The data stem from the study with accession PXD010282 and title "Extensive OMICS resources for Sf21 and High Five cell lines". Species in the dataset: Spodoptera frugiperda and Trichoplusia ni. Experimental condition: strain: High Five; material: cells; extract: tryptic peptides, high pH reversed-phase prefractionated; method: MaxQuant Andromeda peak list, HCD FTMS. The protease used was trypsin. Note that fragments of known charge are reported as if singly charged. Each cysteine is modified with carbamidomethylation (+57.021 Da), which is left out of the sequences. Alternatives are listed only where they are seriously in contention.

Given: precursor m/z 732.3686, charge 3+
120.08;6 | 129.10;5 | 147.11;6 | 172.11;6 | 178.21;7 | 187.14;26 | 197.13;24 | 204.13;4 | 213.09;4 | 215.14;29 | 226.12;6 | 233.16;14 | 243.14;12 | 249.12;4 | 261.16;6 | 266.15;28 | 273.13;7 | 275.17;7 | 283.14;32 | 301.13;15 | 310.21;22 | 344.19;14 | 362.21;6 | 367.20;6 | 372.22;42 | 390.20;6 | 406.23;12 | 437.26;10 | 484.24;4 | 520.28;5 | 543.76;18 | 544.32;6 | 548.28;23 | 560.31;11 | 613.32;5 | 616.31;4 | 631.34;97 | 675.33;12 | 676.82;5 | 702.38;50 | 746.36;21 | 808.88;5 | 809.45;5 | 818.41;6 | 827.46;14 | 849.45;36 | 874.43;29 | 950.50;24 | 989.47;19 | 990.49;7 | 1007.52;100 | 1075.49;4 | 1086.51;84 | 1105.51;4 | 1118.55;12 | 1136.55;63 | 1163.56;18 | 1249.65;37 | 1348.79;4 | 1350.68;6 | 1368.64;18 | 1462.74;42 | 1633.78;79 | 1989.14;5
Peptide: LFTVTPPAPGQPDGAADSTPQK [almost certain, 99%]
Mods: none | Molecular formula: C97H151N25O33 | Error: -3.0 ppm | Backbone bonds with an ion: 13 of 21 | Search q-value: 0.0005 | Taxon: Trichoplusia ni | Residues the ladder does not order: L1-F2, V4-T5, P6-A8, P9-Q11, G14-A15, S18-T19
Annotated peaks: 1086.51 = y11; 1633.78 = y17; 372.22 = y3; 283.14 = int PGQ; 874.43 = y9; 266.15 = int PPA; 548.28 = int PPAPGQ; 746.36 = y7; 989.47 = y10; 543.76 = y11++; 1368.64 = y14; 827.46 = b8; 233.16 = a2; 344.19 = b3-H2O; 675.33 = y6; 560.31 = y5; 275.17 = y2; 120.08 = Imm-F; 362.21 = b3; 226.12 = int APG; 147.11 = y1; 261.16 = b2; 367.20 = int TPPA; 544.32 = b5-H2O; 809.45 = b8-H2O; 808.88 = y17-NH3++; 129.10 = y1-H2O